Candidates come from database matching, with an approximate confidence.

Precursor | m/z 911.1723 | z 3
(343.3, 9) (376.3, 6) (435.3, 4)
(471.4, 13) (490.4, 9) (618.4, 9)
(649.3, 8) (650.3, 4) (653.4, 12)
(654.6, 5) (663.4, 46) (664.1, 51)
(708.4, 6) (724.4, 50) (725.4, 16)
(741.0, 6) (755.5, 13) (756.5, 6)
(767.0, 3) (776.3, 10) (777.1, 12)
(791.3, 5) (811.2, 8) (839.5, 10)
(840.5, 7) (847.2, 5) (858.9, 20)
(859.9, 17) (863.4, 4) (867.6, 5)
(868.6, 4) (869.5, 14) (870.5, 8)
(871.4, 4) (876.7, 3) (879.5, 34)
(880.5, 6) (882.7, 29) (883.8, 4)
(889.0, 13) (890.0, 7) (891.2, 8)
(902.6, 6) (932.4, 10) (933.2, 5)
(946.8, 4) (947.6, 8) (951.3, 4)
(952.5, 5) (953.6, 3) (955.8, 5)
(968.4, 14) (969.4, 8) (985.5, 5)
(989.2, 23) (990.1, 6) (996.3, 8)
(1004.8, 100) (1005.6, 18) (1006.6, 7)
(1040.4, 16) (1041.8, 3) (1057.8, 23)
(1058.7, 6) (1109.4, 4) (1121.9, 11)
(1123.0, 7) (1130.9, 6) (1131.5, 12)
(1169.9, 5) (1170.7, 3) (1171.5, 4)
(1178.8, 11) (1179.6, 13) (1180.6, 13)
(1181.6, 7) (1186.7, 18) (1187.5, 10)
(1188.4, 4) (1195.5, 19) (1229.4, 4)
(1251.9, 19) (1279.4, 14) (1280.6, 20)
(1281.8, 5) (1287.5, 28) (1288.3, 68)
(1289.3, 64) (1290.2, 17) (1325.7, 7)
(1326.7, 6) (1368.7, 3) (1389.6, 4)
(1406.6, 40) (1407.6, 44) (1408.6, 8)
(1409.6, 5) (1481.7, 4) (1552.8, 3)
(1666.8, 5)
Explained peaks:
ion	m/z
y1	376.3
y2	490.4
y3	653.4
y4	724.4
y5	839.5
y6	952.5
y9	1406.6
y10²⁺	882.7
y11²⁺	932.4
y12²⁺	989.2
y13²⁺	1057.8
y14²⁺	1131.5
y15²⁺	1195.5
b1	343.3
b2	471.4
b3	618.4
b4	755.5
b5	869.5
b5²⁺	435.3
b6	968.4
b7	1325.7
b7²⁺	663.4
b9²⁺	776.3
b12²⁺	1004.8
b13²⁺	1040.4
b14²⁺	1121.9
b15²⁺	1178.8
y3 M+1	654.6
y4 M+1	725.4
b4 M+1	756.5
y5 M+1	840.5
b5 M+1	870.5
y6 M+1	953.6
b6 M+1	969.4
b7 M+1	1326.7
Rank 1: [+229.1629]-LQFHNVK[+229.1629]PEC[+125.0477]LDAYNK[+229.1629]
How sure: secure, 99%
Mods: a TMT 6/10/11-plex tag on the N-terminus, a TMT 6/10/11-plex tag on K7, N-ethylmaleimide on C10 and a TMT 6/10/11-plex tag on K16
Elemental formula: C116[13C]12H198N27[15N]3O33S
Error: +6.5 ppm
Explained intensity: 45%
Residues whose order the peaks leave open: P8-E9

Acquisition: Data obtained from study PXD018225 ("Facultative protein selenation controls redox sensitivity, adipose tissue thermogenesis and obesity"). organism=Mus musculus. Tissue homogenized with TCEP and iodoacetamide or NEM alkylation, LysC/trypsin digestion, C18 SPE; nanoLC C18 180 min gradient, data-dependent MS/MS on Orbitrap (Fusion/Velos), some experiments with TMT SPS-MS3 quantitation. Digestion was done with trypsin. The instrument in this experiment was LTQ Orbitrap Velos; ions were fragmented by CID. Fragment tolerance: 0.5 m/z.